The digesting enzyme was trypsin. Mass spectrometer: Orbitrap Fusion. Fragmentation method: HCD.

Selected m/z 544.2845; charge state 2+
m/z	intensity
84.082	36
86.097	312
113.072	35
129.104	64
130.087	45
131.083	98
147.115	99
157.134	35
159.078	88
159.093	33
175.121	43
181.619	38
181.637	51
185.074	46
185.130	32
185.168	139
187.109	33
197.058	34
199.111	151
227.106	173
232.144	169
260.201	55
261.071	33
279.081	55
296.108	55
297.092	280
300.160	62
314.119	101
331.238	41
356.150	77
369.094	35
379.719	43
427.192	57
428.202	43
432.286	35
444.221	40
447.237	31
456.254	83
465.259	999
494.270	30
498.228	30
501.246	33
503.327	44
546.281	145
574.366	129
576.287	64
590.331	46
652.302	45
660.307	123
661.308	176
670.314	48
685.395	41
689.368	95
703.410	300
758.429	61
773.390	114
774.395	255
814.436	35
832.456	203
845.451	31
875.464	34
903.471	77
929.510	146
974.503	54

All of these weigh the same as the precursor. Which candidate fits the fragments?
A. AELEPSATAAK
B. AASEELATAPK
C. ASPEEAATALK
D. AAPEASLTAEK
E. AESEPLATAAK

C fits best.

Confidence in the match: 99%
Explained peaks: K-17 immonium 84.082; L/I immonium 86.097; y1-18 129.104; y1-17 130.087; a2 131.083; y1 147.115; internal AL-28 157.134; b2 159.078; internal AL 185.130; internal PE-28 199.111; internal PE 227.106; y2 260.201; y3 331.238; internal PEE 356.150; internal PEEA 427.192; y4 432.286; y9-18^2+ 456.254; y9^2+ 465.259; internal PEEAA 498.228; y5 503.327; y6 574.366; y7-18 685.395; y7 703.410; y8-18 814.436; y8 832.456; y9 929.510